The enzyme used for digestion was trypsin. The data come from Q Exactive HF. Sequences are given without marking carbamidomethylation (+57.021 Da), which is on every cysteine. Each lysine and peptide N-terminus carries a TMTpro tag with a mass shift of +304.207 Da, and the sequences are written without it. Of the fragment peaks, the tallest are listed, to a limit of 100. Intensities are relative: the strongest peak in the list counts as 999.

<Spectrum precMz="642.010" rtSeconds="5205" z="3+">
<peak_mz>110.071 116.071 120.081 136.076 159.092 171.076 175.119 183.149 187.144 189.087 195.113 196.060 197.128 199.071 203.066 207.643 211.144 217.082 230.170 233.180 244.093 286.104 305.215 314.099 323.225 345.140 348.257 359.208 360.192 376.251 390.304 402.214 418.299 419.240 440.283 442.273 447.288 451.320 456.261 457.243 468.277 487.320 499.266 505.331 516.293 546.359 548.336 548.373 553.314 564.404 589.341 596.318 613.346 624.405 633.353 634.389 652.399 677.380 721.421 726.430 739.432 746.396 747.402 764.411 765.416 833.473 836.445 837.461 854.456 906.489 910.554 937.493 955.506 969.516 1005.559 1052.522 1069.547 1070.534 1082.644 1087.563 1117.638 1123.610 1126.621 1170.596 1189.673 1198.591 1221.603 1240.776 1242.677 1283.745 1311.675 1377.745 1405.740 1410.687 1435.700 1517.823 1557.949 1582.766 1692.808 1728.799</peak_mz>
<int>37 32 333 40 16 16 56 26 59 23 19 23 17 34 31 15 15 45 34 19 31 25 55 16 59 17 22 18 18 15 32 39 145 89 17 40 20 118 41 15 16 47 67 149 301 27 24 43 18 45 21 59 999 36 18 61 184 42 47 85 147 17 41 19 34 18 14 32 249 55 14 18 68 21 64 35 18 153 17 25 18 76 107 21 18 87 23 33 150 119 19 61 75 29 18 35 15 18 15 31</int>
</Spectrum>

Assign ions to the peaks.
| m/z | ion |
|---|---|
| 175.119 | y_1 |
| 419.240 | y_3 |
| 516.293 | y_4 |
| 613.346 | y_5 |
| 726.430 | y_6 |
| 969.516 | y_8 |
| 418.299 | b_1 |
| 505.331 | b_2 |
| 652.399 | b_3 |
| 739.432 | b_4 |
| 854.456 | b_5 |
| 955.506 | b_6 |
| 1070.534 | b_7 |
| 1198.591 | b_8 |
| 1311.675 | b_9 |
| 402.214 | y_3-NH3 |
| 499.266 | y_4-NH3 |
| 596.318 | y_5-NH3 |
| 837.461 | y_7-NH3 |
| 487.320 | b_2-H2O |
| 634.389 | b_3-H2O |
| 721.421 | b_4-H2O |
| 836.445 | b_5-H2O |
| 937.493 | b_6-H2O |
| 1052.522 | b_7-H2O |
| 390.304 | a_1 |
| 624.405 | a_3 |
| 1170.596 | a_8 |
| 183.149 | LP-CO internal |
| 189.087 | DT-CO internal |
| 195.113 | PP internal |
| 199.071 | DT-H2O internal |
| 203.066 | SD internal |
| 211.144 | LP internal |
| 217.082 | DT internal |
| 244.093 | DQ internal |
| 345.140 | TDQ internal |
| 120.081 | imm F |
| 305.215 | intact tag |

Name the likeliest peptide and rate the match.
ISFSDTDQLPPPFR
Reliability: 99%
Other possibilities: n/a

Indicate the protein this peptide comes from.
Vacuolar protein sorting 13 homolog D (Vps13d, A0A8I6GHP9), residues 3506 to 3519; the same sequence is also encoded elsewhere (other genes: 1).

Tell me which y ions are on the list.
y1, y3, y4, y5, y6 and y8.

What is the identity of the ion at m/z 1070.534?
It is b_7 at m/z 1070.534: the first 7 residues (ISFSDTD), charge 1+.

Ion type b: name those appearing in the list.
b1, b2, b3, b4, b5, b6, b7, b8 and b9.